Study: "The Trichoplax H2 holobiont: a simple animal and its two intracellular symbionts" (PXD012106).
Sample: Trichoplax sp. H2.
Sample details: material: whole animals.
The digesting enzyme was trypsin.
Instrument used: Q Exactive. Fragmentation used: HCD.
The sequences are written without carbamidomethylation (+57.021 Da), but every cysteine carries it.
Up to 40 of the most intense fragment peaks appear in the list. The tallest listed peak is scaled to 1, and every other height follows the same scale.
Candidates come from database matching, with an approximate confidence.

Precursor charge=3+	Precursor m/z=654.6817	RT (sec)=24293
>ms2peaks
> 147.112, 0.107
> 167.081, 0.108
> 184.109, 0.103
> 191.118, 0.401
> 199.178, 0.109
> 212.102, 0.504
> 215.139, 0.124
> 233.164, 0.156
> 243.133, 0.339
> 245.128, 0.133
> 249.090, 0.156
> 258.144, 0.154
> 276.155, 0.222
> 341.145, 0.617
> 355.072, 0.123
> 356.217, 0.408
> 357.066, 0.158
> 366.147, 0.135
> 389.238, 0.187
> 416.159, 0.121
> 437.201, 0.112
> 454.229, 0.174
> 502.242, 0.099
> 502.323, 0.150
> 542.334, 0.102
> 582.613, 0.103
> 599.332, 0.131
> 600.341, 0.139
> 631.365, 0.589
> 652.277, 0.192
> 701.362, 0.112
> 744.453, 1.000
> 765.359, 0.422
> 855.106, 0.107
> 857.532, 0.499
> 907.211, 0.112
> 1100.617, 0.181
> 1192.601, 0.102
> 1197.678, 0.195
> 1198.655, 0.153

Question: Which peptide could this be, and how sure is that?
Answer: AFM[Oxidation]TANLPNELIELLEK - 0.99

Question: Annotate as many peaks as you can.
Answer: 147.112 (y1) | 276.155 (y2) | 389.238 (y3) | 502.323 (y4) | 631.365 (y5) | 744.453 (y6) | 857.532 (y7) | 1100.617 (y9) | 1197.678 (y10) | 366.147 (b3) | 652.277 (b6) | 765.359 (b7) | 258.144 (y2-H2O) | 701.362 (b7-CH4SO) | 191.118 (a2) | 184.109 (internal PN-CO) | 212.102 (internal PN) | 215.139 (internal EL-CO) | 243.133 (internal EL) | 249.090 (internal M[Oxidation]T) | 341.145 (internal PNE) | 356.217 (internal ELI) | 454.229 (internal LPNE)

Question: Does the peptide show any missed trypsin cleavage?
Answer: No.

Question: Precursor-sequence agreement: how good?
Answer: The error is +2.7 ppm relative to the theoretical m/z of 654.6799.

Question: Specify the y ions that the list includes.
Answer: y1, y2, y3, y4, y5, y6, y7, y9 and y10.